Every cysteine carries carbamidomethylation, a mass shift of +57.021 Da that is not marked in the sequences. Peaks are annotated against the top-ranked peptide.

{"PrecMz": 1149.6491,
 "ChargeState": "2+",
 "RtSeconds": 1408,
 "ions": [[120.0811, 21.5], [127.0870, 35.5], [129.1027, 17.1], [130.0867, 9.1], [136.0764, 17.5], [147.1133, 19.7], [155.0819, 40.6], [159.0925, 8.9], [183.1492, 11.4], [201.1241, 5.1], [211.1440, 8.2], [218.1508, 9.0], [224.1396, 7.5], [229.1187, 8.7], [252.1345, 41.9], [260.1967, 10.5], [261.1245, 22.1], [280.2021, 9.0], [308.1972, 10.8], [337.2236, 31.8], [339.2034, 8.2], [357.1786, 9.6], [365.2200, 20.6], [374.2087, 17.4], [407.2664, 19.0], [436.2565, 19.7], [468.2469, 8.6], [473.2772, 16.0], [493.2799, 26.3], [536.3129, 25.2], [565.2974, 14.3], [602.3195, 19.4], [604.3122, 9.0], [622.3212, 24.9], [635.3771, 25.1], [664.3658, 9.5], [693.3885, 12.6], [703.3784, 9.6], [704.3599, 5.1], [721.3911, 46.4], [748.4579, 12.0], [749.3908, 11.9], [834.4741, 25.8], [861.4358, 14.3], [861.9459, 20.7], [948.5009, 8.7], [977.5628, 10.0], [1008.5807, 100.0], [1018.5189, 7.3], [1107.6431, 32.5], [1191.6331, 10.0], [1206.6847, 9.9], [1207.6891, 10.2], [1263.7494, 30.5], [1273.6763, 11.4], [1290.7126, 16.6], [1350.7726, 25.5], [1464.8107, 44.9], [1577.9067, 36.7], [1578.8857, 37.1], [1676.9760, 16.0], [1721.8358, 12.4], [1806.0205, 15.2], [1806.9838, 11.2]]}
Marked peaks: {"immonium F": 120.08, "a2": 127.09, "y1-H2O": 129.10, "y1-NH3": 130.09, "immonium Y": 136.08, "y1": 147.11, "b2": 155.08, "internal-PI-CO": 183.15, "internal-EV-CO": 201.12, "internal-PI": 211.14, "a3": 224.14, "internal-EV": 229.12, "b3": 252.13, "y2": 260.20, "internal-PY": 261.12, "internal-PPI": 308.20, "a4": 337.22, "internal-PIQ": 339.20, "internal-QEV": 357.18, "b4": 365.22, "internal-PYI": 374.21, "y3": 407.27, "internal-PPIQ": 436.26, "internal-PIQE": 468.25, "internal-VPYI": 473.28, "b5": 493.28, "y4": 536.31, "internal-PPIQE": 565.30, "internal-PYIVE": 602.32, "b6-H2O": 604.31, "b6": 622.32, "y5": 635.38, "internal-PPIQEV": 664.37, "b7-H2O": 703.38, "b7-NH3": 704.36, "b7": 721.39, "y6": 748.46, "internal-PYIVEF": 749.39, "b8": 834.47, "y8": 1008.58, "b10-NH3": 1018.52, "y9": 1107.64, "b12": 1191.63, "y11": 1263.75, "b13-NH3": 1273.68, "b13": 1290.71, "y12": 1350.77, "y13": 1464.81, "y14": 1577.91, "y15": 1676.98, "y16": 1806.02}
Sequences that fit: {"GPPIQEVINSGVVPYIVEFLK": 0.99}
Molecular formula: C109H172N24O30; Monoisotopic mass: 2297.2671 Da; Explained intensity: 86%; Protein's organism: Plasmodium falciparum; Precursor neutral mass: 2297.284 Da; Residues the ladder does not order: G1-P2, G11-V12, P14-Y15

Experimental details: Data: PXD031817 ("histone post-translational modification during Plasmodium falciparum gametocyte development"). Sample from Plasmodium falciparum 3D7. Protein digestion was performed with trypsin. Instrument used: Q Exactive Plus.